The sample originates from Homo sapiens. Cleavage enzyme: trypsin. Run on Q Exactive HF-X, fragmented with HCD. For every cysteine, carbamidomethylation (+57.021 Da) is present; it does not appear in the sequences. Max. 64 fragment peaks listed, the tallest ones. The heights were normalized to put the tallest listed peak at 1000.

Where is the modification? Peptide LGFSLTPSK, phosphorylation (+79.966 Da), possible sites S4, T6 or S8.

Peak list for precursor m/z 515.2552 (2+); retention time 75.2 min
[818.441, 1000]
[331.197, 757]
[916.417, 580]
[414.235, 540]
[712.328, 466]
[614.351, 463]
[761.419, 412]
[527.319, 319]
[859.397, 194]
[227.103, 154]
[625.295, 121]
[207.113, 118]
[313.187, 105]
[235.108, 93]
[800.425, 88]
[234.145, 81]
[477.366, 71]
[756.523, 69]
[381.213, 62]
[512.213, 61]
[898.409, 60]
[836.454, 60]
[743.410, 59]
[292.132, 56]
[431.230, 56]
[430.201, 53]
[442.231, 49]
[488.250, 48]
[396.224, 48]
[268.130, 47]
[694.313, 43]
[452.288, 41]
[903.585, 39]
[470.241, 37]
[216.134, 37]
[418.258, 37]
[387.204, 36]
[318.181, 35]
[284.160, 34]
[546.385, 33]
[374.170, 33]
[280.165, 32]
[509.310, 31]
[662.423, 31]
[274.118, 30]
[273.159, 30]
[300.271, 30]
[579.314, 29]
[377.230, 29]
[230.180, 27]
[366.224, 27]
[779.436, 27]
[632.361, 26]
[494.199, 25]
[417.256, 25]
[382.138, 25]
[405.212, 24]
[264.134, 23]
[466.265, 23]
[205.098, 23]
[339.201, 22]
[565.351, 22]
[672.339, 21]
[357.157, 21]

T6 is the site: LGFSLT[+79.9663]PSK. The assignment to T6 agrees with b4 at 405.212, y4 at 512.213 and y5 at 625.295, while the assignment to S4 does not. When tested against y2 at 234.145 and y3 at 331.197, the placement at T6 holds and the placement at S8 does not.

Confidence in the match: confident, 99%
Matched peaks:
| m/z | ion |
|---|---|
| 205.098 | internal GF |
| 207.113 | internal FS-CO |
| 216.134 | y2-H2O |
| 234.145 | y2 |
| 235.108 | internal FS |
| 274.118 | internal GFS-H2O |
| 292.132 | internal GFS |
| 313.187 | y3-H2O |
| 318.181 | b3 |
| 331.197 | y3 |
| 381.213 | y7-H3PO4 2+ |
| 382.138 | internal SLT[+79.9663] |
| 387.204 | b4-H2O |
| 405.212 | b4 |
| 414.235 | y4-H3PO4 |
| 430.201 | y7 2+ |
| 466.265 | precursor-H3PO4 2+ |
| 494.199 | y4-H2O |
| 512.213 | y4 |
| 527.319 | y5-H3PO4 |
| 614.351 | y6-H3PO4 |
| 625.295 | y5 |
| 694.313 | y6-H2O |
| 712.328 | y6 |
| 761.419 | y7-H3PO4 |
| 818.441 | y8-H3PO4 |
| 859.397 | y7 |
| 898.409 | y8-H2O |
| 916.417 | y8 |